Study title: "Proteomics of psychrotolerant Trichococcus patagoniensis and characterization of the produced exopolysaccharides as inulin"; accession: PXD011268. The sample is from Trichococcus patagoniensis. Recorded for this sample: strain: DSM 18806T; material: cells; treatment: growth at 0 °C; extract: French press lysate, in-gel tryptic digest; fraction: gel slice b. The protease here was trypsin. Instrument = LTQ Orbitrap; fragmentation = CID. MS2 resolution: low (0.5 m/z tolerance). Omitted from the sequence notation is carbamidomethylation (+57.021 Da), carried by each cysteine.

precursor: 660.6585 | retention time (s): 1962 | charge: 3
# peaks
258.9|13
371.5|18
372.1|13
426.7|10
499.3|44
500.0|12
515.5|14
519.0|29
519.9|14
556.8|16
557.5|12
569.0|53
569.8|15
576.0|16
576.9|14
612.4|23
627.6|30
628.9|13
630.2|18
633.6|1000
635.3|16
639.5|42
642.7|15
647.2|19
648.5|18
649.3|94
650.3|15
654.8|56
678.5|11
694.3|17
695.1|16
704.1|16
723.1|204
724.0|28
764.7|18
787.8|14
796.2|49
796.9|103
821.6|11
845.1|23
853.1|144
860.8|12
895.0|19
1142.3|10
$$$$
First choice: QM(ox)LM(ox)GAGFDRYYQIVR, firm
Modified residues: oxidation on M2 and oxidation on M4 | Molecular formula: C87H134N24O25S2 | Calculated mass: 1978.9393 Da | Precursor error: +7.2 ppm | Explained intensity: 23% | Cleavages seen: 4 of 15 | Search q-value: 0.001 | Species: Trichococcus patagoniensis | Measured neutral mass: 1978.954 Da | Residues the ladder does not order: Q1-M2, G5-D9, R10-R16
Fragment ions: 723.1 (y12(2+)), 853.1 (y14(2+)), 654.8 (precursor-H2O(3+)), 569.0 (y14(3+)), 796.2 (y13(2+)), 499.3 (y7(2+))